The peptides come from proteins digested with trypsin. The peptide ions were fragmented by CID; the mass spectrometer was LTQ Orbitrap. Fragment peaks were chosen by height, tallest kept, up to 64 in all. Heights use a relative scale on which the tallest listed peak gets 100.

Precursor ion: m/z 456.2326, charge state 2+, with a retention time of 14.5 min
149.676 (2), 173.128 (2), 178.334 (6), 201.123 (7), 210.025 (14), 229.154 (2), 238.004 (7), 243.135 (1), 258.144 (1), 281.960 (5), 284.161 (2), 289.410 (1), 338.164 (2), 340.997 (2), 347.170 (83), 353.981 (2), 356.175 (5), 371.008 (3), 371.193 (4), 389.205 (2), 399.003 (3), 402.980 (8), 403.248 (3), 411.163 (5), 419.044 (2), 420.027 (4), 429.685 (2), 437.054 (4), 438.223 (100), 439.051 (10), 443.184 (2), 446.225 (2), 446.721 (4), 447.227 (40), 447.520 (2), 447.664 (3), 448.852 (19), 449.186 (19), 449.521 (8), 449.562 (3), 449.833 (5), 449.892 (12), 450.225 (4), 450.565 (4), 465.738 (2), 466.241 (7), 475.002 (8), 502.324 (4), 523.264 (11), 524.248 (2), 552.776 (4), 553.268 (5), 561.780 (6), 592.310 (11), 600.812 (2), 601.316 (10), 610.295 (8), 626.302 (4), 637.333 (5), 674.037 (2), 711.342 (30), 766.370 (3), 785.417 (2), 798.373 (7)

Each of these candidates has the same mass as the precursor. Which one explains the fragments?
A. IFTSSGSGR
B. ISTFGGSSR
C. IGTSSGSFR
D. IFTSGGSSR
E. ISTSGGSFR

E fits best. The b and y ion matches total 1 for A, 5 for B, 4 for C, 1 for D and 9 for E.

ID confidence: 0.99
Peak labels: y_4 = 466.24; y_5 = 523.26; y_6 = 610.30; y_7 = 711.34; y_7 2+ = 356.18; y_8 = 798.37; b_2 = 201.12; b_4 = 389.21; b_5 = 446.23; y_7-H2O 2+ = 347.17; b_3-H2O = 284.16; b_4-H2O = 371.19; a_2 = 173.13; precursor-H2O 2+ = 447.23